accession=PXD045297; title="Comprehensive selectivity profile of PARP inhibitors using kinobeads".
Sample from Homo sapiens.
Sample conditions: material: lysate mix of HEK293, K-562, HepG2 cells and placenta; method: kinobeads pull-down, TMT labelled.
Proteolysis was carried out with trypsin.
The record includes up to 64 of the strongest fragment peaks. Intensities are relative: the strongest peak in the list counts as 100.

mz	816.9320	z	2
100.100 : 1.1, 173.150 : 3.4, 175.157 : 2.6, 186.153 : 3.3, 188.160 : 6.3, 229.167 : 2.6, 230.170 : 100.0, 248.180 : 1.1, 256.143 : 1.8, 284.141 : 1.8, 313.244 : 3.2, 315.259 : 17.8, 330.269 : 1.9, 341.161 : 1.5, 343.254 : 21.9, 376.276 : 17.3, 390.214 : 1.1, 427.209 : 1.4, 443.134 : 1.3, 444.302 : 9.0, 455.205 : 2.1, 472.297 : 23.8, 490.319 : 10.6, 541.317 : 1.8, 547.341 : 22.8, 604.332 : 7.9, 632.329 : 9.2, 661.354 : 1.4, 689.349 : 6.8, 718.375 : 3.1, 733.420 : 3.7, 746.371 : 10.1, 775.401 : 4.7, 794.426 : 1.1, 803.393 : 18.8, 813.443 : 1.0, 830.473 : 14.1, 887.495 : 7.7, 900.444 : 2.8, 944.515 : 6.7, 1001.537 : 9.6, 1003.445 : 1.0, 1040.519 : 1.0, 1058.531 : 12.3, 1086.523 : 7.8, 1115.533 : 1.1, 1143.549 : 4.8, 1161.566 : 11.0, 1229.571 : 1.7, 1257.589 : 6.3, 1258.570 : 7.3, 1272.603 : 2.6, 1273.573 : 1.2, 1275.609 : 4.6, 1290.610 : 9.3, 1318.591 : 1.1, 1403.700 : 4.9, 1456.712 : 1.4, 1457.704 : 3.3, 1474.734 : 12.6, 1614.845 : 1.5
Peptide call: [TMT6plex]-LEC[Carbamidomethyl]GGGPWGNK[TMT6plex]
Match confidence: confident
Modified residues: a TMT 6/10/11-plex tag on the N-terminus, carbamidomethylation on C3 and a TMT 6/10/11-plex tag on K11
Molecular formula: C66[13C]8H115N17[15N]2O20S
Calculated mass: 1631.8496 Da
Mass error: -0.1 ppm
Explained intensity: 84%
Bonds covered: 10 of 10
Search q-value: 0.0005
Neutral mass: 1631.849 Da
Order not fixed by the main ion series: none
Fragment assignments:
100.100 : 1.1 <unassigned>, 173.150 : 3.4 <unassigned>, 175.157 : 2.6 <unassigned>, 186.153 : 3.3 <unassigned>, 188.160 : 6.3 <unassigned>, 229.167 : 2.6 <unassigned>, 230.170 : 100.0 <cleaved tag>, 248.180 : 1.1 <unassigned>, 256.143 : 1.8 <PW-CO internal>, 284.141 : 1.8 <PW internal>, 313.244 : 3.2 <unassigned>, 315.259 : 17.8 <a1>, 330.269 : 1.9 <unassigned>, 341.161 : 1.5 <GPW internal>, 343.254 : 21.9 <b1>, 376.276 : 17.3 <y1>, 390.214 : 1.1 <unassigned>, 427.209 : 1.4 <unassigned>, 443.134 : 1.3 <unassigned>, 444.302 : 9.0 <a2>, 455.205 : 2.1 <PWGN internal>, 472.297 : 23.8 <b2>, 490.319 : 10.6 <y2>, 541.317 : 1.8 <unassigned>, 547.341 : 22.8 <y3>, 604.332 : 7.9 <a3>, 632.329 : 9.2 <b3>, 661.354 : 1.4 <a4>, 689.349 : 6.8 <b4>, 718.375 : 3.1 <a5>, 733.420 : 3.7 <y4>, 746.371 : 10.1 <b5>, 775.401 : 4.7 <a6>, 794.426 : 1.1 <unassigned>, 803.393 : 18.8 <b6>, 813.443 : 1.0 <y5-NH3>, 830.473 : 14.1 <y5>, 887.495 : 7.7 <y6>, 900.444 : 2.8 <b7>, 944.515 : 6.7 <y7>, 1001.537 : 9.6 <y8>, 1003.445 : 1.0 <unassigned>, 1040.519 : 1.0 <unassigned>, 1058.531 : 12.3 <a8>, 1086.523 : 7.8 <b8>, 1115.533 : 1.1 <unassigned>, 1143.549 : 4.8 <b9>, 1161.566 : 11.0 <y9>, 1229.571 : 1.7 <unassigned>, 1257.589 : 6.3 <b10>, 1258.570 : 7.3 <unassigned>, 1272.603 : 2.6 <y10-H2O>, 1273.573 : 1.2 <y10-NH3>, 1275.609 : 4.6 <unassigned>, 1290.610 : 9.3 <y10>, 1318.591 : 1.1 <unassigned>, 1403.700 : 4.9 <unassigned>, 1456.712 : 1.4 <unassigned>, 1457.704 : 3.3 <unassigned>, 1474.734 : 12.6 <unassigned>, 1614.845 : 1.5 <unassigned>